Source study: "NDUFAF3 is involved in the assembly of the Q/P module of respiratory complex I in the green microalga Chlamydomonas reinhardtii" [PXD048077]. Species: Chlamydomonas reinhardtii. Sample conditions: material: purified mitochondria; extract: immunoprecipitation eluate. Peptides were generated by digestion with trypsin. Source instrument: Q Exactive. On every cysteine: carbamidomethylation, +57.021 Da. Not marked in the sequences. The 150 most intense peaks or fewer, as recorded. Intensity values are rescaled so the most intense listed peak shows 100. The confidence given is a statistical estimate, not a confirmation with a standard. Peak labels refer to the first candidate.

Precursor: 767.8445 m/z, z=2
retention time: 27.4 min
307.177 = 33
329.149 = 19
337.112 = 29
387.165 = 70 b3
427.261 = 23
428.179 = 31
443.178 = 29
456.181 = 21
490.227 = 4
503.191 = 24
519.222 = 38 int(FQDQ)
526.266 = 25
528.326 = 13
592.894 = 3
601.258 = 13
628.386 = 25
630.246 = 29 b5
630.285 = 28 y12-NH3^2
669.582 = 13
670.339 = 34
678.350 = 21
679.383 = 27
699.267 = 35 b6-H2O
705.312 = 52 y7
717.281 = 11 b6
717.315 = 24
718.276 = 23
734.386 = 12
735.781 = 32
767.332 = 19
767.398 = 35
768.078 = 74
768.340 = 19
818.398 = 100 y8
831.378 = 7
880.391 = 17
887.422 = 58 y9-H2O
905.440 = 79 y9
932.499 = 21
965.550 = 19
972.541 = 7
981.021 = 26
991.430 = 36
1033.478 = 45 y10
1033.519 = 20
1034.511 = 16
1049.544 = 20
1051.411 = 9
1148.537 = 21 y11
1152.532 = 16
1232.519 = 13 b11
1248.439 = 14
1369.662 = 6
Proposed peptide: [-17.0265]-QFQDQSLDEASAGR (highly likely)
Elemental formula: C63H95N19O26; Calculated monoisotopic mass: 1533.6696 Da; Error: +3.2 ppm; Intensity explained: 40%; Protein: Flagellar radial spoke protein 1 (RSP1, Q27YU0); Residues: 219-232; Protein's organism: Chlamydomonas reinhardtii; Observed mass: 1533.674 Da; Order taken from the database: Q1-Q3, D8-S11, A12-R14